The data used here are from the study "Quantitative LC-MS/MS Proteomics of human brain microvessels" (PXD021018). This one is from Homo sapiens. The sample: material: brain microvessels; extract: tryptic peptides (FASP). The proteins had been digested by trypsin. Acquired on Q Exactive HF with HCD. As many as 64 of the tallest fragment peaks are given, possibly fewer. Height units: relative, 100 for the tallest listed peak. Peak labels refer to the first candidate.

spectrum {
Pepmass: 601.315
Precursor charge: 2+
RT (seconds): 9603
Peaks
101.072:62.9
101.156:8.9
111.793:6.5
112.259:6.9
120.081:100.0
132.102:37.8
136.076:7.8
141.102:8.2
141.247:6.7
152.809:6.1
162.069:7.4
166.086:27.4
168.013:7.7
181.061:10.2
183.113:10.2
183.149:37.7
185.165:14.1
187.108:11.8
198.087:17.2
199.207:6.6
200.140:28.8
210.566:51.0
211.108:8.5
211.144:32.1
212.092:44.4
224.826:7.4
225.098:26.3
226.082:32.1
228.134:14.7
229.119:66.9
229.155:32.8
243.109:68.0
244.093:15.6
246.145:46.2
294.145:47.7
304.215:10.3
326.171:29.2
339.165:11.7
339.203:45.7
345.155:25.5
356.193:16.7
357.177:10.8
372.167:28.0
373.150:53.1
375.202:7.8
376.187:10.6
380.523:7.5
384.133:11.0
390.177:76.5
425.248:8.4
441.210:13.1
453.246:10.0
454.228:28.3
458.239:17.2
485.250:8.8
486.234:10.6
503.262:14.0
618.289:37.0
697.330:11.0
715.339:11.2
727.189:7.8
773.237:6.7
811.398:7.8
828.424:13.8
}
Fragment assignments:
120.081: imm F
390.177: b3
243.109: b2
229.119: y2-17
101.072: a1
373.150: b3-17
246.145: y2
339.203: int(PLQ)
132.102: y1
183.149: int(PL-28)
618.289: b5
211.144: int(PL)
226.082: b2-17
326.171: int(IDP)
454.228: int(DPLQ)
372.167: b3-18
225.098: b2-18
356.193: y3-18
228.134: y2-18
503.262: b4
828.424: b7
715.339: b6
697.330: b6-18
357.177: y3-17
376.187: int(FID)
486.234: b4-17
453.246: int(PLQN)
485.250: b4-18
811.398: b7-17
375.202: int(NFI)
Proposed peptide: QNFIDPLQNL (99%)
Monoisotopic mass: 1200.6139 Da | Bonds covered: 8 of 9 | Order not fixed by the main ion series: Q1-N2